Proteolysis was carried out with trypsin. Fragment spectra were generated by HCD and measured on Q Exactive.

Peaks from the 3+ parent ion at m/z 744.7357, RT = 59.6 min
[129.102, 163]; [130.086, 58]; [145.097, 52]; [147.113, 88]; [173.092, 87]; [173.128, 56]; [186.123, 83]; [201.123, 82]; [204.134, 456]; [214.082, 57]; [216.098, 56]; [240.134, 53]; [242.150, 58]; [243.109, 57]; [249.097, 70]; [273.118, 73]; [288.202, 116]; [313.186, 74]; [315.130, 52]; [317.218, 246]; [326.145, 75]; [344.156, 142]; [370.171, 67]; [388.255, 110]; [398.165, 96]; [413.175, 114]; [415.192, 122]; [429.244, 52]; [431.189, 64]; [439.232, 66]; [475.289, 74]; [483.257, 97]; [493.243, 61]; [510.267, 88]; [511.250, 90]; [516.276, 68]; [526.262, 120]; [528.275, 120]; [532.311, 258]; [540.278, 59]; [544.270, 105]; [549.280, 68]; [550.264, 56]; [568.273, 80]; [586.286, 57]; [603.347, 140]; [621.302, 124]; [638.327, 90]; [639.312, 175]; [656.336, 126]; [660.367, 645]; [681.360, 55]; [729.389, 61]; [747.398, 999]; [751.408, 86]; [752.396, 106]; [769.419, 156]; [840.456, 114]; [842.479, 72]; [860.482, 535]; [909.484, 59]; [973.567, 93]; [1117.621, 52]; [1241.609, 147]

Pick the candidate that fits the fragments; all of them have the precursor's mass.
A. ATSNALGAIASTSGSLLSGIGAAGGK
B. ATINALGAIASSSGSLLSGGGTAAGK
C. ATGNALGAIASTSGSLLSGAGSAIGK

ATGNALGAIASTSGSLLSGAGSAIGK, choice C. Count the b and y ions that match: 3 for A, 3 for B and 19 for C.

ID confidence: very high
Marked peaks:
mz,ion
129.102,y1-18
130.086,y1-17
145.097,a2
147.113,y1
173.092,b2
173.128,internal SL-28
186.123,y2-18
201.123,internal SL
204.134,y2
216.098,internal SGA
242.150,internal ALG
243.109,internal GNA
273.118,internal TGN
313.186,internal ALGA
317.218,y3
326.145,b4-18
344.156,b4
388.255,y4
398.165,b5-17
415.192,b5
475.289,y5
510.267,b6-18
511.250,b6-17
528.275,b6
532.311,y6
568.273,b7-17
603.347,y7
638.327,b8-18
639.312,b8-17
656.336,b8
660.367,y8
729.389,y9-18
747.398,y9
751.408,b9-18
752.396,b9-17
769.419,b9
840.456,b10
842.479,y10-18
860.482,y10
909.484,b11-18
973.567,y11
1117.621,y13
1241.609,b15-18